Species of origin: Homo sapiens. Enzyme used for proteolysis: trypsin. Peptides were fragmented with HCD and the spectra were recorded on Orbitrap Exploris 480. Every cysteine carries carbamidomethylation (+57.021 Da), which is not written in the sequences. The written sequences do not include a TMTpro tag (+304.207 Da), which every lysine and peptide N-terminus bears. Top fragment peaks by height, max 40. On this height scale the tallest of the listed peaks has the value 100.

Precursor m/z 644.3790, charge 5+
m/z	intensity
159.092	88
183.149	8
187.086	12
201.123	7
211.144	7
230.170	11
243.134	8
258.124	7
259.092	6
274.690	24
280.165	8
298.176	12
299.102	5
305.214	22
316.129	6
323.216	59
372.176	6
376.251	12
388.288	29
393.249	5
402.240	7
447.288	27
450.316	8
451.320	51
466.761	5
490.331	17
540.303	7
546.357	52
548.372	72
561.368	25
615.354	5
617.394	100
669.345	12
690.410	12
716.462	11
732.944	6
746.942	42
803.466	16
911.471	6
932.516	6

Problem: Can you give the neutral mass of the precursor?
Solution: That works out to 3216.859 Da: (m/z − 1.00728) × 5.

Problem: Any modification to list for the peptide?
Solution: None.

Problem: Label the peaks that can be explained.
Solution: imm(W) (159.092) | int. PL-CO (183.149) | int. LS (201.123) | int. PL (211.144) | int. IE (243.134) | int. AW (258.124) | int. EE (259.092) | y2^2 (274.690) | int. PLS-H2O (280.165) | int. PLS (298.176) | intact tag (305.214) | int. WE (316.129) | y3^2 (323.216) | int. IEE (372.176) | b1 (376.251) | b2 (447.288) | y1 (451.320) | int. GK (490.331) | int. PLSIE (540.303) | b3 (546.357) | y2 (548.372) | int. AGK (561.368) | b4 (617.394) | int. PLSIEE (669.345) | int. EAGK (690.410) | y4 (716.462) | b9^2 (746.942) | b5 (803.466) | b6 (932.516)

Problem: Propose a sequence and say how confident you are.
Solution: AAVAWEAGKPLSIEEIEVAPPK (99%)

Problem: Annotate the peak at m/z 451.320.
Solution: It is y1 at m/z 451.320: the last residue (K), charge 1+.

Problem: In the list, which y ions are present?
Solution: y1, y2, y3 and y4.

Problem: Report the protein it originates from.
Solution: Alcohol dehydrogenase class-3 (ADH5, P11766), residues 10 to 31.